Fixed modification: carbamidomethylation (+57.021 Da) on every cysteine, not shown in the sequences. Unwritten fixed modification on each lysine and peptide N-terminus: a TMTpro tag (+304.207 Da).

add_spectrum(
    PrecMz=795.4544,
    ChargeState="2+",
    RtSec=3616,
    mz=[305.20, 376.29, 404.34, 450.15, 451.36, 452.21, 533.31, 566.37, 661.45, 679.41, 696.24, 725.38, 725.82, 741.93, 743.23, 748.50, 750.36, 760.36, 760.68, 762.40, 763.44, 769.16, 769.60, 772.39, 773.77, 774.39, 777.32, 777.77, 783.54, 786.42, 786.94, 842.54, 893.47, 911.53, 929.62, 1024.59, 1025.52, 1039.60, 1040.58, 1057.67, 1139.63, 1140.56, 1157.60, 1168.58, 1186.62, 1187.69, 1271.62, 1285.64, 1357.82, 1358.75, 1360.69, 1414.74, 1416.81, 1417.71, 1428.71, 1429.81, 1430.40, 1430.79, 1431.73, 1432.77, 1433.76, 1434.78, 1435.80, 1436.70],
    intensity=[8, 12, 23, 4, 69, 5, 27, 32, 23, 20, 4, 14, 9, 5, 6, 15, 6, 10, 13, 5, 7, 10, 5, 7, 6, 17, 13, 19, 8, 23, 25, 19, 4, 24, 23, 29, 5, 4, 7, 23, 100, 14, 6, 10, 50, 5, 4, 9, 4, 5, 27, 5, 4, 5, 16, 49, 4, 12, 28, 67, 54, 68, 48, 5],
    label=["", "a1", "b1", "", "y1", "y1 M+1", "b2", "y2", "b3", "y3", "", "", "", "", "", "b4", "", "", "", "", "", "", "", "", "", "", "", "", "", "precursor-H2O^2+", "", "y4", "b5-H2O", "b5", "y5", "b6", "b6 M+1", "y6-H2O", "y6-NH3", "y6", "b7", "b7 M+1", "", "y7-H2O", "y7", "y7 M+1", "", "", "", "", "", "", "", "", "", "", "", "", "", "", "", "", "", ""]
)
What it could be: {"VEQSYIDK": "high, 99%"}
PTMs: only the fixed ones | Elemental formula: C59[13C]14H118N12[15N]4O22 | Error: -1.0 ppm | Matched intensity: 48% | Cleavages seen: 7 of 7 | Source protein: Corrinoid adenosyltransferase (KY5_5498c, A0A291QG72) | Protein's organism: Streptomyces formicae | Order not shown by the fragments: none

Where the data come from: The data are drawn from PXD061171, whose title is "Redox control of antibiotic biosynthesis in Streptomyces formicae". The origin of the sample is Streptomyces formicae. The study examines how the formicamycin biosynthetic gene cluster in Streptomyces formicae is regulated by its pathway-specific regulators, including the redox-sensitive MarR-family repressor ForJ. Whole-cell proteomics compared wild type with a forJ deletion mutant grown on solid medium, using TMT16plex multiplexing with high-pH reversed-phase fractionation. Recorded for this sample: material: whole-cell biomass; medium: SFM agar; time: 5 days growth. Protein cleavage by trypsin. The instrument was Orbitrap Eclipse, and the fragmentation method was CID. Fragment masses are of low resolution, good to about 0.5 m/z.